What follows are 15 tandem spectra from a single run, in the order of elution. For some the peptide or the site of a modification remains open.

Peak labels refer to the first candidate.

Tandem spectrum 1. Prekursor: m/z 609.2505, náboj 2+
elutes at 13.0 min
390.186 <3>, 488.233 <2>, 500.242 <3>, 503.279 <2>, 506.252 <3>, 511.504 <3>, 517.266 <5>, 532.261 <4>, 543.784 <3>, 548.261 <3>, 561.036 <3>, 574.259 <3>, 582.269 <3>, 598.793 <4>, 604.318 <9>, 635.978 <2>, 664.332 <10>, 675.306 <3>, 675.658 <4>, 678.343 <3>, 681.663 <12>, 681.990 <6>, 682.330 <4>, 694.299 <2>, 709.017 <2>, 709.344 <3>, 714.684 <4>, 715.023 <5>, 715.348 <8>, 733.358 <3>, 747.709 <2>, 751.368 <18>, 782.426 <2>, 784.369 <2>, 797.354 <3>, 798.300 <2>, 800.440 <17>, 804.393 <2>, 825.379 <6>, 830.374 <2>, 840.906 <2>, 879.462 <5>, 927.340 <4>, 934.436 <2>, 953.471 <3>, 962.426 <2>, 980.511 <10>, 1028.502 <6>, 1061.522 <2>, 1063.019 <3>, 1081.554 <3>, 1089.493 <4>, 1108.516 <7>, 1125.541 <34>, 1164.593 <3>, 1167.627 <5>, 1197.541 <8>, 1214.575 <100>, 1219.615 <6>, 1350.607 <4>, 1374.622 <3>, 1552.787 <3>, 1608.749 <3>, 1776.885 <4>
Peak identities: -
Peptide: no confident match

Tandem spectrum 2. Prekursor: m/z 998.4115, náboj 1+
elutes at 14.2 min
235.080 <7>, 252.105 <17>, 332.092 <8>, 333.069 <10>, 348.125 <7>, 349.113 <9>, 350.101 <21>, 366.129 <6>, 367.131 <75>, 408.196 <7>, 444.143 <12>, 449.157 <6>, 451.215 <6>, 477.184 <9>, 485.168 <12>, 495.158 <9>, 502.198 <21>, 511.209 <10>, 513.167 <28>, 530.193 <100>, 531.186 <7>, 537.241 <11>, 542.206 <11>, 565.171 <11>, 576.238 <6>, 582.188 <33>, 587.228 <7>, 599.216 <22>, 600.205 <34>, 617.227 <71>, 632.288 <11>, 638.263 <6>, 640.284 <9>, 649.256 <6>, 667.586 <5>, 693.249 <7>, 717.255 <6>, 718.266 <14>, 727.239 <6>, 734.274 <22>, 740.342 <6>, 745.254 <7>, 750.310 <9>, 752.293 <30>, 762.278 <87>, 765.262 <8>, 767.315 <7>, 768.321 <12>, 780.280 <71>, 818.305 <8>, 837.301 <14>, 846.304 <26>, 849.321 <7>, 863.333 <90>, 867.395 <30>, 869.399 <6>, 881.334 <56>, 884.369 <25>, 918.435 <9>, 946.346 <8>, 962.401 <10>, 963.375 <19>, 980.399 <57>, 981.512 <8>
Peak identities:
m/z 632.29: y5
m/z 884.37: y7 +HD
m/z 252.11: b2 +NH
m/z 367.13: b3 +D
m/z 530.19: b4 +Y
m/z 617.23: b5 +S
m/z 780.28: b6 +Y
m/z 881.33: b7 +T
m/z 451.22: y4-H2O
m/z 513.17: b4-NH3
m/z 599.22: b5-H2O
m/z 600.21: b5-NH3
m/z 762.28: b6-H2O
m/z 863.33: b7-H2O
m/z 502.20: a4
m/z 752.29: a6
m/z 980.40: precursor-H2O
m/z 366.13: DYS internal
Peptide: NHDYSYTV
P(correct): 0.98
Mods: none | Calculated mass: 997.4141 Da | Matched intensity: 62% | From protein: Filamin-C (FLNC, Q14315)

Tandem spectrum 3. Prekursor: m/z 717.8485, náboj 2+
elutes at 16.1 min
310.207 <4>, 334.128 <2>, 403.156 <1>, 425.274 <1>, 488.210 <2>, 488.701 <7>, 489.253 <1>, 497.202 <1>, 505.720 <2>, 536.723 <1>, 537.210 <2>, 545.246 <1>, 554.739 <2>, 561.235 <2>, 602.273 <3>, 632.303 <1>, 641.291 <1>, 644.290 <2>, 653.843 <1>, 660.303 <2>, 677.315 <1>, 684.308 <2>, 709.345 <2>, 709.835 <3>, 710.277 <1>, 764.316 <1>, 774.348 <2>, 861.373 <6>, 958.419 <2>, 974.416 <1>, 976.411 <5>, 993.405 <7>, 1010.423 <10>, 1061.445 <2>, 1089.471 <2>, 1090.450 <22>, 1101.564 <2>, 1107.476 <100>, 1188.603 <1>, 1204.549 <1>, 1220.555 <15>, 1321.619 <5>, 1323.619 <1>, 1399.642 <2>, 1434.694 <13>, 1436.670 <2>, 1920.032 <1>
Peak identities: -
Peptide: no peptide assigned

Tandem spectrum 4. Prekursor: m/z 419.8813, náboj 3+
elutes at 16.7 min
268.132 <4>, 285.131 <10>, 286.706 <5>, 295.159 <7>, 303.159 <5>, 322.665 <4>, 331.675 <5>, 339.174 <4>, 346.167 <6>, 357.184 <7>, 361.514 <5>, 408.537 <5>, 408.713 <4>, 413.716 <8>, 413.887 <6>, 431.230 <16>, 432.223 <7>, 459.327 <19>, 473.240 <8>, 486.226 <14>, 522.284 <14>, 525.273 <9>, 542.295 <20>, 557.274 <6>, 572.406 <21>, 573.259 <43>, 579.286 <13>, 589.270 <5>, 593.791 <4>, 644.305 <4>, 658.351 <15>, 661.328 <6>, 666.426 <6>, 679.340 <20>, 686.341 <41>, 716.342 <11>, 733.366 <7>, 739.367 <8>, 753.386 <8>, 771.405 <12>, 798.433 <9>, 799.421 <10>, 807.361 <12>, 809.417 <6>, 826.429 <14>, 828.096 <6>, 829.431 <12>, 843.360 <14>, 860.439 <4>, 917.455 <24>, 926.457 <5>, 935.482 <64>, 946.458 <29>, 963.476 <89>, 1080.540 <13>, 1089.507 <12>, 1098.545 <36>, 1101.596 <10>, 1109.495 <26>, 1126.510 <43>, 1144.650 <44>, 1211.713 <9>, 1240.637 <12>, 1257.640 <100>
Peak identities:
m/z 295.16: y2 +YL
m/z 432.22: y3 +H
m/z 579.29: y4 +F
m/z 716.34: y5 +H
m/z 542.30: b4
m/z 679.34: b5 +H
m/z 826.43: b6 +F
m/z 413.72: b6^2
m/z 963.48: b7 +H
m/z 1126.51: b8 +Y
m/z 268.13: b2-NH3
m/z 525.27: b4-NH3
m/z 661.33: b5-H2O
m/z 331.68: b5-NH3^2
m/z 809.42: b6-NH3
m/z 946.46: b7-NH3
m/z 473.24: b7-H2O^2
m/z 1109.50: b8-NH3
m/z 798.43: a6
m/z 935.48: a7
m/z 1098.55: a8
m/z 413.89: precursor-H2O^3
m/z 1257.64: precursor
Peptide: QREKHFHYL
P(correct): 0.75

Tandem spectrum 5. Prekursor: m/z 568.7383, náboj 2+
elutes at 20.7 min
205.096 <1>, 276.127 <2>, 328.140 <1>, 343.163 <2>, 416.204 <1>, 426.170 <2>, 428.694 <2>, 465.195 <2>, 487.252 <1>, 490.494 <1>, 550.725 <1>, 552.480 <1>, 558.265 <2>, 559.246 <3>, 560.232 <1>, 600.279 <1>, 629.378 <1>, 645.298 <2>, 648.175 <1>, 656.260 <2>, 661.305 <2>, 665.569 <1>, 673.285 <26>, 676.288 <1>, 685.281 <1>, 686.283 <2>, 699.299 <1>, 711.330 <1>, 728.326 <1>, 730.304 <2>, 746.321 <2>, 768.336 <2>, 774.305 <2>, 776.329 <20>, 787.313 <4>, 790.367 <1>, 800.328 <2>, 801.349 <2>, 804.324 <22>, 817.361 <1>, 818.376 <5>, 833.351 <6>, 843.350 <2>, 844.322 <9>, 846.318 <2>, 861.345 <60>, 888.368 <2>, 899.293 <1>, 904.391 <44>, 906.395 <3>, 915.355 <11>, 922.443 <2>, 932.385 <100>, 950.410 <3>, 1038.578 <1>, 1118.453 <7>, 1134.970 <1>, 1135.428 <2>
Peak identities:
m/z 205.10: y1 +W
m/z 276.13: y2 +A
m/z 950.41: y8
m/z 559.25: b5
m/z 673.29: b6 +N
m/z 804.32: b7 +M
m/z 861.35: b8 +G
m/z 932.39: b9 +A
m/z 656.26: b6-NH3
m/z 328.14: b6-H2O^2
m/z 844.32: b8-NH3
m/z 915.36: b9-NH3
m/z 645.30: a6
m/z 776.33: a7
m/z 833.35: a8
m/z 904.39: a9
m/z 560.23: precursor-NH3^2
Peptide: DARDTNMGAW
P(correct): 0.98
Mods: none | Calculated mass: 1135.4717 Da | Matched intensity: 80% | From protein: E3 ubiquitin-protein ligase UHRF1 (UHRF1, Q96T88)

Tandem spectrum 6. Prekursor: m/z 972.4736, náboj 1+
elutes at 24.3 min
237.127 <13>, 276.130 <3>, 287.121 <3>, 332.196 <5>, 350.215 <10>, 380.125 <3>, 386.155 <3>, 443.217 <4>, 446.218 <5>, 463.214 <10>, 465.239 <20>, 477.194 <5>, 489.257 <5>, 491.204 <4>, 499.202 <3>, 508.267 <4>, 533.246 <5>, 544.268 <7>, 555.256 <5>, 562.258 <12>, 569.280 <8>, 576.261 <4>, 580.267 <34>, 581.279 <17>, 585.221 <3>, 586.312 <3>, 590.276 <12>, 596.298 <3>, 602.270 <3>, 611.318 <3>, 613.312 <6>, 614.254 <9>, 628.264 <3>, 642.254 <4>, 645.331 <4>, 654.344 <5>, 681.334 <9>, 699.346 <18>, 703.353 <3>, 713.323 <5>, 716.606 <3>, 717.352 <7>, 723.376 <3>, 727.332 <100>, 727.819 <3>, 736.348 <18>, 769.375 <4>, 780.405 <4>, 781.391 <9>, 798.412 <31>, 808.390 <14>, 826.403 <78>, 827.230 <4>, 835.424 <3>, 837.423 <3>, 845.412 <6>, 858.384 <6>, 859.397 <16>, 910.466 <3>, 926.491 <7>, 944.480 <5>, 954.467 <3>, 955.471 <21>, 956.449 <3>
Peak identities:
m/z 736.35: y6
m/z 835.42: y7 +V
m/z 237.13: b2 +HV
m/z 350.22: b3 +I
m/z 465.24: b4 +D
m/z 580.27: b5 +D
m/z 727.33: b6 +F
m/z 826.40: b7 +V
m/z 491.20: y4-NH3
m/z 562.26: b5-H2O
m/z 808.39: b7-H2O
m/z 699.35: a6
m/z 798.41: a7
m/z 954.47: precursor-H2O
m/z 477.19: DDFV internal
m/z 581.28: b5 M+1
Peptide: HVIDDFVQ
P(correct): 0.95
Mods: none | Calculated mass: 971.4712 Da | Matched intensity: 60% | From protein: Endoribonuclease Dicer (DICER1, Q9UPY3)

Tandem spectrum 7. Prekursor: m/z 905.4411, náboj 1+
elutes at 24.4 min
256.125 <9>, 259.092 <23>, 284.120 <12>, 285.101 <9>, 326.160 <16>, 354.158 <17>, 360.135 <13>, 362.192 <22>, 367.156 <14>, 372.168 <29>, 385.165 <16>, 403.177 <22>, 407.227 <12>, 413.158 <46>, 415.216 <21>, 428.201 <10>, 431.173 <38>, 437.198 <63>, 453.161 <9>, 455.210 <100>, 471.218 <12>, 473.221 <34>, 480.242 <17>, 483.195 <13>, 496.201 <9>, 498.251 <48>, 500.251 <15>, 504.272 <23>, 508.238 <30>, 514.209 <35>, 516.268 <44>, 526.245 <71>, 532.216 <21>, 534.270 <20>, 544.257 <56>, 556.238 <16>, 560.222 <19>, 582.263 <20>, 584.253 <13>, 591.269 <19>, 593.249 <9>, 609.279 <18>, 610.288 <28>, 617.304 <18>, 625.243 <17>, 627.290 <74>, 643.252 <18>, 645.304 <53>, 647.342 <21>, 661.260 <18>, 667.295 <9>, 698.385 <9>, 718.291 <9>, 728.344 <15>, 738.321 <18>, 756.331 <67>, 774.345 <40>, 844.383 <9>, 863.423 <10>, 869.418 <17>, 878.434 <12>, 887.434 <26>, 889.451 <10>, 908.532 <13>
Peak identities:
m/z 362.19: y3 +TEI
m/z 534.27: y5 +TA
m/z 647.34: y6 +I
m/z 259.09: b2 +EE
m/z 372.17: b3 +I
m/z 473.22: b4 +T
m/z 544.26: b5 +A
m/z 645.30: b6 +T
m/z 774.35: b7 +E
m/z 415.22: y4-H2O
m/z 516.27: y5-H2O
m/z 455.21: b4-H2O
m/z 526.25: b5-H2O
m/z 627.29: b6-H2O
m/z 756.33: b7-H2O
m/z 617.30: a6
m/z 887.43: precursor-H2O
m/z 403.18: TATE internal
Peptide: EEITATEI
P(correct): 0.95
Mods: none | Calculated mass: 904.4389 Da | Matched intensity: 47% | From protein: Leucine zipper putative tumor suppressor 2 (LZTS2, Q9BRK4)

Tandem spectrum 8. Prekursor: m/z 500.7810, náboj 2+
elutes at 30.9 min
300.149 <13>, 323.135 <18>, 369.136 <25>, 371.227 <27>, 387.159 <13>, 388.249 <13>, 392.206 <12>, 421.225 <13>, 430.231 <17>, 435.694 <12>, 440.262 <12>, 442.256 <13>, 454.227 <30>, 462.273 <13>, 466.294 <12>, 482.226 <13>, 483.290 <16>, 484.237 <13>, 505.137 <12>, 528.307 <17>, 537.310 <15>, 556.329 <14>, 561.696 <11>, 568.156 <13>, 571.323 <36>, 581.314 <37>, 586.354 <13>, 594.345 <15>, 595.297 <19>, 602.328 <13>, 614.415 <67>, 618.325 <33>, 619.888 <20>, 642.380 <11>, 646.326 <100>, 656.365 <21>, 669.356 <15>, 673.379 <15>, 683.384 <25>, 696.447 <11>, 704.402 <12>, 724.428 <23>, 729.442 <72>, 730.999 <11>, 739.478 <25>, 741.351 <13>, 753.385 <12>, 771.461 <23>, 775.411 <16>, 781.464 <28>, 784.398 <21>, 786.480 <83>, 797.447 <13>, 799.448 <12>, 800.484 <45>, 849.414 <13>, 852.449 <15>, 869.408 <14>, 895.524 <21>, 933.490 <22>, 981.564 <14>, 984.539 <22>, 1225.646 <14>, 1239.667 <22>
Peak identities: -
Peptide: none found

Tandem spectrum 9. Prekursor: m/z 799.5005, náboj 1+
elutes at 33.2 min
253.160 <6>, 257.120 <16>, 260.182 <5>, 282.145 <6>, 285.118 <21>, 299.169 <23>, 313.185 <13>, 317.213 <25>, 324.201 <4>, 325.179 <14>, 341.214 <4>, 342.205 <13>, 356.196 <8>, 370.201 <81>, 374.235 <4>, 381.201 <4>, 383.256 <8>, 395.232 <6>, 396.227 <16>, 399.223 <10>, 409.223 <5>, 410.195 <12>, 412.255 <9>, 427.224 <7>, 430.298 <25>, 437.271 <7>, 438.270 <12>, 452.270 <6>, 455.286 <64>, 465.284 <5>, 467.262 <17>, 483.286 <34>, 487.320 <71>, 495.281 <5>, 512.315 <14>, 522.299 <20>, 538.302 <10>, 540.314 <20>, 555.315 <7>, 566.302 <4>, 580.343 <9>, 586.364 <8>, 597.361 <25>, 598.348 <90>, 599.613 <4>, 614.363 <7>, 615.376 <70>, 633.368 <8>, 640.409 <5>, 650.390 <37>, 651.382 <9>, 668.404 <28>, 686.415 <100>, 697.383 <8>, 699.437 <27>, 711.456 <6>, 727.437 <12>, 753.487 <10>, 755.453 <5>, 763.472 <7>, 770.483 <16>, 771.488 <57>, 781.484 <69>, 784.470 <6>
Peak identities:
m/z 317.21: y3 +GKL
m/z 430.30: y4 +I
m/z 487.32: y5 +G
m/z 615.38: y6 +Q
m/z 686.42: y7 +A
m/z 313.19: b3 +IAQ
m/z 370.20: b4 +G
m/z 483.29: b5 +I
m/z 540.31: b6 +G
m/z 668.40: b7 +K
m/z 598.35: y6-NH3
m/z 465.28: b5-H2O
m/z 522.30: b6-H2O
m/z 650.39: b7-H2O
m/z 651.38: b7-NH3
m/z 342.21: a4
m/z 512.32: a6
m/z 640.41: a7
m/z 781.48: precursor-H2O
m/z 257.12: AQG internal
m/z 299.17: QGI internal
Peptide: IAQGIGKL
P(correct): 0.98
Mods: none | Calculated mass: 798.4963 Da | Matched intensity: 61% | From protein: Large ribosomal subunit protein P2 (RPLP2, P05387)

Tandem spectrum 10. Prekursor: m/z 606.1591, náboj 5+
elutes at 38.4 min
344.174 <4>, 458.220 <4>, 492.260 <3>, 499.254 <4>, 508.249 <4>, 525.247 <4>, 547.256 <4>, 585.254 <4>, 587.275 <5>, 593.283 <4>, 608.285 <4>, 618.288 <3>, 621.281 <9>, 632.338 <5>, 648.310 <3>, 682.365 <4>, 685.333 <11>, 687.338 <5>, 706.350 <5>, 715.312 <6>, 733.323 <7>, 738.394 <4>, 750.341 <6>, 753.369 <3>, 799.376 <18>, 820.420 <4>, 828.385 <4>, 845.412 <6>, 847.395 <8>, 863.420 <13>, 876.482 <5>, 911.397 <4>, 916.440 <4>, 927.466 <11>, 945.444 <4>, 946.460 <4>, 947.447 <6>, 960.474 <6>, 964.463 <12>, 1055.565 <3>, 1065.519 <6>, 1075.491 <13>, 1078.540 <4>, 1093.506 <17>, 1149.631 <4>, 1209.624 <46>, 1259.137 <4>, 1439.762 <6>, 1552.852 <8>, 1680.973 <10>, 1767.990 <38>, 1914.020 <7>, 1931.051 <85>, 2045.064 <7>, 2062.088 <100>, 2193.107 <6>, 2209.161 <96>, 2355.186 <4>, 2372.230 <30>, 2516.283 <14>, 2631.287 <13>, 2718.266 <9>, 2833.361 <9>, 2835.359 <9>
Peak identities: -
Peptide: unidentified

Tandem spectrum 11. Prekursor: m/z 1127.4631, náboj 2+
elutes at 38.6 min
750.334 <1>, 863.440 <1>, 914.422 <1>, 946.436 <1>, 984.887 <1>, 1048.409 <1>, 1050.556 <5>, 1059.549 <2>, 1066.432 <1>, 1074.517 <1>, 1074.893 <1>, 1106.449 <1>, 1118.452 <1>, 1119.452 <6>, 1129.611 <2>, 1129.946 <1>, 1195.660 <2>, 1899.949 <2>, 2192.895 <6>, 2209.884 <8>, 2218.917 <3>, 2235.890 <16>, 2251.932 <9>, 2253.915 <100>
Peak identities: -
Peptide: unassigned

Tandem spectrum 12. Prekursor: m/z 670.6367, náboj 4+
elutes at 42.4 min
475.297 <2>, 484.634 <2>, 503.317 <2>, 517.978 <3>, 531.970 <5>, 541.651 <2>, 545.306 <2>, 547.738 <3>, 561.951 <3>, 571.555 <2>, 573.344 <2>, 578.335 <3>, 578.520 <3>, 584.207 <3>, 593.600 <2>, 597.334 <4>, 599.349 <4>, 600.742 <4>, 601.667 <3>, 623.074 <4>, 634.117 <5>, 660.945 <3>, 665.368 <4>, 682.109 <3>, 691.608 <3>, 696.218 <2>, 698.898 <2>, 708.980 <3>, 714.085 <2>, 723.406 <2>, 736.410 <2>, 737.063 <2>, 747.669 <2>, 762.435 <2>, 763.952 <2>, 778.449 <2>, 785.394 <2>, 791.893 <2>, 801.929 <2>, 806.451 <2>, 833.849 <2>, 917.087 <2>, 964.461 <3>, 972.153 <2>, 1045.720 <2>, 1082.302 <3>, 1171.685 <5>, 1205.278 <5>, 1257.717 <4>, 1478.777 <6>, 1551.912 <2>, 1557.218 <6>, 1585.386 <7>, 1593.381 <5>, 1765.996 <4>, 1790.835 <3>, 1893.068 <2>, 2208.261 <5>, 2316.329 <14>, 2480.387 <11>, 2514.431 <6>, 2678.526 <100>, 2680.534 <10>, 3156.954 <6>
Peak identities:
m/z 785.39: y6
m/z 778.45: y19^3
m/z 2480.39: y20 +F
m/z 475.30: b4
m/z 1551.91: b13
m/z 517.98: b13^3
m/z 762.44: b19^3
m/z 2514.43: b21 +TK
m/z 1257.72: b21^2
Peptide: AKFKFPGRQKIHISKKWGFTKF
P(correct): 0.75

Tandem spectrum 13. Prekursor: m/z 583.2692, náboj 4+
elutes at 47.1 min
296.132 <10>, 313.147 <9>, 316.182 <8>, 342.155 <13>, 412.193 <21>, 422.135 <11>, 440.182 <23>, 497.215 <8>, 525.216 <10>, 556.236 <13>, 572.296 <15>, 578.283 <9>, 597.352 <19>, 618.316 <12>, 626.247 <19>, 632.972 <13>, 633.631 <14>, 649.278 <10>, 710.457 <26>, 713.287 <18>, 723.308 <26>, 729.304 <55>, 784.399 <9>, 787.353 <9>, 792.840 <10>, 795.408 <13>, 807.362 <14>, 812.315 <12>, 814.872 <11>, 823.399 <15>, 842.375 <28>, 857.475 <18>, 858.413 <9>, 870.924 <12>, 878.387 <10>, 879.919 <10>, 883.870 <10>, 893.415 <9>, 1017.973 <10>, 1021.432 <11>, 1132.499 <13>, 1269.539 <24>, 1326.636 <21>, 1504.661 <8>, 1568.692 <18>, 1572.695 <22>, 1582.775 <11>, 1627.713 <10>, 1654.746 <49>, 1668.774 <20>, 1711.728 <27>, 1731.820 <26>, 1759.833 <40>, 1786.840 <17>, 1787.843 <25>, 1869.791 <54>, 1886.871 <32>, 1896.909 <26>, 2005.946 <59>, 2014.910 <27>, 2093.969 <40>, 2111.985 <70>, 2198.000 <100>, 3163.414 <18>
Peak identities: -
Peptide: no confident match

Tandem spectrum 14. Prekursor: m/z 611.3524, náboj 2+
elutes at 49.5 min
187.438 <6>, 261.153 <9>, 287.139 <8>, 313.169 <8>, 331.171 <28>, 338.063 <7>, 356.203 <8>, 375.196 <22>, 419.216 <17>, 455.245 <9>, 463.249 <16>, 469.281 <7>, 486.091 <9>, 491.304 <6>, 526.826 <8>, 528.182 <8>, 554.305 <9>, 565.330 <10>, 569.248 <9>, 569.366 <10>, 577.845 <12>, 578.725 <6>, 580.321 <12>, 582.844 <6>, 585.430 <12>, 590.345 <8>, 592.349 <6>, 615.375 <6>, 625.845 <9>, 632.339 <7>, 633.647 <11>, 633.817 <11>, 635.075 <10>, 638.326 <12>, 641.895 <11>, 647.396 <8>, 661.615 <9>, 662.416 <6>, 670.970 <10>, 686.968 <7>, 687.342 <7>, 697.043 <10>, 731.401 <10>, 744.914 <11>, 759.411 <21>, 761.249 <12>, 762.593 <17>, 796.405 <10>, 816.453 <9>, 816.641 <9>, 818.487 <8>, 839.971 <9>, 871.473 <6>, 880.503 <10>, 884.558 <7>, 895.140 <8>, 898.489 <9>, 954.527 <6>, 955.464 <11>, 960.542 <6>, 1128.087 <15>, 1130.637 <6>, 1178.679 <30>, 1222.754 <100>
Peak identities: -
Peptide: not identified

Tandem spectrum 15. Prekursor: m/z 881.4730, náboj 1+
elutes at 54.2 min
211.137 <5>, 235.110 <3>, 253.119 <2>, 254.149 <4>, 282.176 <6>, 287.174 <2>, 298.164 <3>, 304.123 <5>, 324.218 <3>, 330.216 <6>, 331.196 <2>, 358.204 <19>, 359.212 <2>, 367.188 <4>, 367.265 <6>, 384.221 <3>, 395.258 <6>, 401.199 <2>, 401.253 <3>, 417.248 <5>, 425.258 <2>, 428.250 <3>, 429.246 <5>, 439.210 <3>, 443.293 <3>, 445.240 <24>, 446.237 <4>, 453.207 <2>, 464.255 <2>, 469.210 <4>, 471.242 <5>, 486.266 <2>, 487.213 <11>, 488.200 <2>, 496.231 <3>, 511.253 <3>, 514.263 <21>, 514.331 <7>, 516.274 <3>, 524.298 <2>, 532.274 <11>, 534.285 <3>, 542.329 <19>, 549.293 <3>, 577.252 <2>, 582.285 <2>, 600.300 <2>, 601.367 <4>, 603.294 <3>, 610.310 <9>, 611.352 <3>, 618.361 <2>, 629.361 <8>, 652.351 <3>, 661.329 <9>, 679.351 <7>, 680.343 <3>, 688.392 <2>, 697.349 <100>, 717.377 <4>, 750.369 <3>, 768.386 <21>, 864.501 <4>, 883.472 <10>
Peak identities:
m/z 253.12: y2 +SF
m/z 487.21: y4 +FS
m/z 600.30: y5 +L
m/z 697.35: y6 +P
m/z 768.39: y7 +A
m/z 282.18: b3 +LAP
m/z 395.26: b4 +L
m/z 542.33: b5 +F
m/z 629.36: b6 +S
m/z 235.11: y2-H2O
m/z 469.21: y4-H2O
m/z 582.29: y5-H2O
m/z 679.35: y6-H2O
m/z 750.37: y7-H2O
m/z 611.35: b6-H2O
m/z 367.27: a4
m/z 514.33: a5
m/z 601.37: a6
m/z 358.20: PLF internal
m/z 429.25: APLF internal
m/z 445.24: PLFS internal
m/z 532.27: PLFSS internal
m/z 359.21: PLF internal M+1
m/z 446.24: PLFS internal M+1
m/z 680.34: y6-H2O M+1
Peptide: LAPLFSSF
P(correct): 0.95
Mods: none | Calculated mass: 880.4695 Da | Matched intensity: 64% | From protein: Dolichyl-diphosphooligosaccharide--protein glycosyltransferase subunit STT3A (STT3A, P46977)

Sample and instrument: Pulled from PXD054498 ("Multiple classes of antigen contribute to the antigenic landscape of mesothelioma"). The origin of the sample is Homo sapiens. Recorded for this sample: material: pleural effusion cells; clinical group: epithelioid malignant pleural mesothelioma; extract: HLA class I peptides (W6/32 immunoprecipitation). There was no protease digestion in this experiment. The instrument in this experiment was Bruker Daltonics timsTOF series.